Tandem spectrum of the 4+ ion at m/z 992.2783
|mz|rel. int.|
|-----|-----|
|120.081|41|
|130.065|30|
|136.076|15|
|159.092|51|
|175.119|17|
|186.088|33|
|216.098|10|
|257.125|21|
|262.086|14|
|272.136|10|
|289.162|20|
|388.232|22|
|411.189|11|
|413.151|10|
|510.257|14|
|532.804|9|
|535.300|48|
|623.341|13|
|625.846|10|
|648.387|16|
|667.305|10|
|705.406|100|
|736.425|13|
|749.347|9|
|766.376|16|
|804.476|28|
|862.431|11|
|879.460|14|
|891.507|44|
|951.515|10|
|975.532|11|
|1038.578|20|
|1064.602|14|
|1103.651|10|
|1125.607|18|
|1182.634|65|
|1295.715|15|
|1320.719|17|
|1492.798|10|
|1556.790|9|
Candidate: ANAPPSEVLLTNLWSLSVAIFSVGGM(+15.99)IGSFSVGLFVNR
Match probability: 0.99
Modified residues: oxidation on M26
Monoisotopic mass: 3965.0761 Da
Share of listed intensity explained: 85%
Bonds covered: 19 of 37
From protein: Solute carrier family 2, facilitated glucose transporter member 14 (SLC2A14, Q8TDB8)
Taxon: Homo sapiens
Annotated peaks: imm F at 120.08, imm W at 159.09, y1 at 175.12, b2 at 186.09, internal TN at 216.10, b3 at 257.13, internal GGM(+15.99) at 262.09, y2-NH3 at 272.14, y2 at 289.16, y3 at 388.23, internal PPSE at 411.19, internal PPSEV at 510.26, y4 at 535.30, internal PPSEVL at 623.34, y5 at 648.39, b7 at 667.31, y6 at 705.41, b8-NH3 at 749.35, b8 at 766.38, y7 at 804.48, b9-NH3 at 862.43, b9 at 879.46, y8 at 891.51, y9 at 1038.58, y10 at 1125.61, y11 at 1182.63, y12 at 1295.72, b13 at 1320.72, y15-CH4SO at 1492.80, y15 at 1556.79

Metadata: Species: Homo sapiens. Digestion of the proteins employed trypsin. Spectra were acquired by HCD fragmentation.